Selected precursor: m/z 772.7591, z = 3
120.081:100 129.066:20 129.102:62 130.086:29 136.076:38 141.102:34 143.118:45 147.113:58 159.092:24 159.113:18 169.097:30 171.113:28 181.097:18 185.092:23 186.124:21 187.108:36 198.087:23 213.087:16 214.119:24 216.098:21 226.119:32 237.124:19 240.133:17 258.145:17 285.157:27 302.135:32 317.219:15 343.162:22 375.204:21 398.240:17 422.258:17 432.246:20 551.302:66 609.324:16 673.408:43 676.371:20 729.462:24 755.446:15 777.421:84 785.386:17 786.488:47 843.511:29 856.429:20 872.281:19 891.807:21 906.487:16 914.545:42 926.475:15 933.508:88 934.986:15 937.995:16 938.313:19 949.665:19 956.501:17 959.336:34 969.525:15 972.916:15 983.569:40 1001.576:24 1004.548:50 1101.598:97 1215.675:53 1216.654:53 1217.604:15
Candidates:
1) (+57.02)-KLNLFIGASVDPAGVTMIDAVK [0.85]
Formula: C104H174N26O31S
Monoisotopic mass: 2315.2559 Da
Precursor error: -0.2 ppm
Share of listed intensity explained: 71%
Backbone bonds with an ion: 14 of 21
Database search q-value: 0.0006
Annotation: 147.113: y1, 317.219: y3, 159.113: y3^2, 432.246: y4, 676.371: y6, 777.421: y7, 933.508: y9, 1004.548: y10, 1101.598: y11, 551.302: y11^2, 186.124: b1, 673.408: b5, 786.488: b6, 843.511: b7, 422.258: b7^2, 914.545: b8, 1001.576: b9, 1215.675: b11, 129.102: y1-18, 130.086: y1-17, 141.102: b2-18^2, 983.569: b9-18, 129.066: internal-GA, 143.118: internal-IG-28, 169.097: internal-PA, 171.113: internal-IG, 185.092: internal-DP-28, 187.108: internal-SV, 198.087: internal-GAS-18, 213.087: internal-DP, 216.098: internal-GAS, 226.119: internal-PAG, 240.133: internal-ASV-18, 258.145: internal-ASV, 302.135: internal-SVD, 375.204: internal-NLF, 120.081: immonium F

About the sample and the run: enzyme=trypsin. Fragmentation by HCD; spectra measured on Orbitrap Exploris 480.